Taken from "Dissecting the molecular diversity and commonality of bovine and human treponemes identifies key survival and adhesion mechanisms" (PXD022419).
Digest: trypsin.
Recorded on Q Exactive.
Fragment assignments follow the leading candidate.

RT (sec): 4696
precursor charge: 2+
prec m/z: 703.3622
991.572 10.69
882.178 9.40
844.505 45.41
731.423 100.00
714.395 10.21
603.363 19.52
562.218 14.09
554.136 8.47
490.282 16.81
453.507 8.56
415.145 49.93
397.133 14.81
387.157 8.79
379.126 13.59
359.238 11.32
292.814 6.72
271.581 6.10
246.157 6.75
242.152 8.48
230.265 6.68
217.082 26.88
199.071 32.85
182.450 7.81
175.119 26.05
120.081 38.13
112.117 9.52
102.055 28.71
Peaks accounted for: 175.119 [y1 +R], 246.157 [y2 +A], 359.238 [y3 +L], 490.282 [y4 +M], 603.363 [y5 +L], 731.423 [y6 +Q], 844.505 [y7 +I], 991.572 [y8 +F], 199.071 [b2 +[-17.0265]-QS], 415.145 [b4 +SE], 562.218 [b5 +F], 714.395 [y6-NH3], 397.133 [b4-H2O], 217.082 [internal-SE], 242.152 [internal-IQ], 102.055 [immonium E], 120.081 [immonium F]
Possible peptides:
1) [-17.0265]-QSSEFIQLMLAR [almost certain]
Modified residues: cyclisation to pyroglutamate on the N-terminus; Chemical formula: C62H100N16O19S; Calculated monoisotopic mass: 1404.7071 Da; Precursor mass error: +1.9 ppm; Backbone bonds with an ion: 9 of 11; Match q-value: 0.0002